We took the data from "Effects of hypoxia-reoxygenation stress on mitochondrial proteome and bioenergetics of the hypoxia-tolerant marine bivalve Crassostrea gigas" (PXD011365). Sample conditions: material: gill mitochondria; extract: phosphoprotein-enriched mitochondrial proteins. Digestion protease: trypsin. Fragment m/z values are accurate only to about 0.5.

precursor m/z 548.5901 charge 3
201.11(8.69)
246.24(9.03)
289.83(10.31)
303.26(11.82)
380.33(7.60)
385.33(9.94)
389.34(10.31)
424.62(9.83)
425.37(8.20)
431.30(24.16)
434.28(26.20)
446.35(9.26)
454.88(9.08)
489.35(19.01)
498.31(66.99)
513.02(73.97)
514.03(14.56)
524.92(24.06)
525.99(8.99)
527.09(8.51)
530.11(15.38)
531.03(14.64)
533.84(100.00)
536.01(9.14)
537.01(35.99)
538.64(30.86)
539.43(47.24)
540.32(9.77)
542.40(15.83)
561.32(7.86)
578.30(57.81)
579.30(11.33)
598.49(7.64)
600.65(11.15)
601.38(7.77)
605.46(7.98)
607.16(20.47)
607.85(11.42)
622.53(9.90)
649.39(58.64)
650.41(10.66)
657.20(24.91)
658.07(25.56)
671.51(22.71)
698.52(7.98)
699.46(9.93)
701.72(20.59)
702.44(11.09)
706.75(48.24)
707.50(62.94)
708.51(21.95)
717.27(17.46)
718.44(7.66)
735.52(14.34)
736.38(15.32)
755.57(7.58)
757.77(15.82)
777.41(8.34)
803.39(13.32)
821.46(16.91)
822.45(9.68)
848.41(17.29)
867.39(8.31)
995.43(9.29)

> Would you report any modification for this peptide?
No.

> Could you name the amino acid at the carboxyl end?
Arginine (R)

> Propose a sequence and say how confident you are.
TRYEADMQAFQQR, 0.99

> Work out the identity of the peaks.
y4^2 (289.83); y2 (303.26); y6-18^2 (380.33); y6^2 (389.34); b7-18^2 (425.37); y3 (431.30); b7^2 (434.28); y7^2 (454.88); b8-18^2 (489.35); b8^2 (498.31); b9-18^2 (524.92); b9^2 (533.84); y4-17 (561.32); y4 (578.30); y4 13C (579.30); b10-18^2 (598.49); y5 (649.39); y5 13C (650.41); b11^2 (671.51); b12^2 (735.52); b6 (736.38); y6 (777.41); b7 (867.39); b8 (995.43)

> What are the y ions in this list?
y2, y3, y4, y5, y6 and y7.

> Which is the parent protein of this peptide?
Septin (CGI_10022558, K1QND2), residues 446 to 458; number of other genes with the same peptide: 3.

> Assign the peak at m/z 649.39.
m/z 649.39 is due to y5, that is, the last 5 residues (AFQQR), charge 1+.